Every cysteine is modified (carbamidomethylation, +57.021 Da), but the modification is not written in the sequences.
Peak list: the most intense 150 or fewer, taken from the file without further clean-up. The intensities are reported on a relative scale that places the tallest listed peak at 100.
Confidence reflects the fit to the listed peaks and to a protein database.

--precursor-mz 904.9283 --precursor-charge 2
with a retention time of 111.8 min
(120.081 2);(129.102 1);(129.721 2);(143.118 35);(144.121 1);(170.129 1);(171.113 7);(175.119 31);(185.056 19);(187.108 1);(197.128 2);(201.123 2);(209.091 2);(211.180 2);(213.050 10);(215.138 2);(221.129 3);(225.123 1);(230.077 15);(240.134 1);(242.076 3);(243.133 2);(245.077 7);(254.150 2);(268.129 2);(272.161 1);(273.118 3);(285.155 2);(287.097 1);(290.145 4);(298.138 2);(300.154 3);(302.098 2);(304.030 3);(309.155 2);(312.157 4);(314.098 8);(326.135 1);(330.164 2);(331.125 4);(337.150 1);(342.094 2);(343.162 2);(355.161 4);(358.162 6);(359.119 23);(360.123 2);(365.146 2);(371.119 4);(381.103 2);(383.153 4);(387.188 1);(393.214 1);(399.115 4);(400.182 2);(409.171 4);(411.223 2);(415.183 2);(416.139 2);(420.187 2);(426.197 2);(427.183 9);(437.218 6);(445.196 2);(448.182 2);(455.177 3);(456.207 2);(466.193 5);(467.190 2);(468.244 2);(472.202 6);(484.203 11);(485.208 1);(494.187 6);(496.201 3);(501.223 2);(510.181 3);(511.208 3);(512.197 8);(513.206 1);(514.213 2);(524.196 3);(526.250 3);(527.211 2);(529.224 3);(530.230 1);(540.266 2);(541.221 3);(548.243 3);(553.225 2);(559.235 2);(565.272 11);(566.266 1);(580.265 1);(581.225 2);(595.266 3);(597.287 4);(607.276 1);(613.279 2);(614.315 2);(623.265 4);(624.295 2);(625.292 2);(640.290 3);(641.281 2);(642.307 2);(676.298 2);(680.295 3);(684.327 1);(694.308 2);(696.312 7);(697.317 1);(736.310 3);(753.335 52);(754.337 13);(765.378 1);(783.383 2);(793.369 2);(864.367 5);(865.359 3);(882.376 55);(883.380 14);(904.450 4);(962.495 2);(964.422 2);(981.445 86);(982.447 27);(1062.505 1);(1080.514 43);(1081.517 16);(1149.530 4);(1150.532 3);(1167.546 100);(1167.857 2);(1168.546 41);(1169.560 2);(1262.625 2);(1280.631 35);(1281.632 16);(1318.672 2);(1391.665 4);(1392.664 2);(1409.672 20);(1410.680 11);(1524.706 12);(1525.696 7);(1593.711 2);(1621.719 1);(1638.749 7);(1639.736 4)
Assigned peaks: 175.119 y1 +R, 290.145 y2 +D, 437.218 y3 +F, 565.272 y4 +Q, 696.312 y5 +M, 753.335 y6 +G, 882.376 y7 +E, 981.445 y8 +V, 1080.514 y9 +V, 1167.546 y10 +S, 1280.631 y11 +L, 1409.672 y12 +E, 1524.706 y13 +D, 1638.749 y14 +N, 171.113 b2 +GI, 285.155 b3 +N, 400.182 b4 +D, 529.224 b5 +E, 642.307 b6 +L, 273.118 y2-NH3, 420.187 y3-NH3, 548.243 y4-NH3, 736.310 y6-NH3, 864.367 y7-H2O, 964.422 y8-NH3, 1062.505 y9-H2O, 1149.530 y10-H2O, 1262.625 y11-H2O, 1391.665 y12-H2O, 1621.719 y14-NH3, 268.129 b3-NH3, 383.153 b4-NH3, 512.197 b5-NH3, 624.295 b6-H2O, 143.118 a2, 614.315 a6, 187.108 int. SV, 201.123 int. LS, 215.138 int. EL-CO, 225.123 int. EL-H2O, 230.077 int. ND, 243.133 int. EL, 245.077 int. DE, 312.157 int. ELS-H2O, 330.164 int. ELS, 343.162 int. IND, 358.162 int. DEL, 359.119 int. NDE, 445.196 int. DELS, 472.202 int. INDE, 120.081 immonium F, 144.121 a2 isotope, 360.123 int. NDE isotope, 530.230 b5 isotope, 697.317 y5 isotope, 754.337 y6 isotope, 883.380 y7 isotope, 982.447 y8 isotope, 1081.517 y9 isotope, 1150.532 y10-H2O isotope, 1168.546 y10 isotope, 1281.632 y11 isotope, 1392.664 y12-H2O isotope, 1410.680 y12 isotope
Sequence: GINDELSVVEGMQFDR
Match probability: 99%
Also possible: nothing close
PTMs: none | Calculated monoisotopic mass: 1807.8411 Da | Error: +0.5 ppm | Share of listed intensity explained: 76% | Backbone bonds with an ion: 14 of 15 | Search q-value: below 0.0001 | From protein: Chaperonin GroEL (groEL, A0AAI8QI73) | Taxon: Helicobacter cinaedi | Stretches of unproven order: G1-I2

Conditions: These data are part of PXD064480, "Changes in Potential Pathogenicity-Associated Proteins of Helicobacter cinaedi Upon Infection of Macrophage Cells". The sample comes from Helicobacter cinaedi CCUG 18818 = ATCC BAA-847. The sample: strain: ATCC BAA-847. Enzyme used for proteolysis: trypsin. Instrument for these spectra: Q Exactive HF.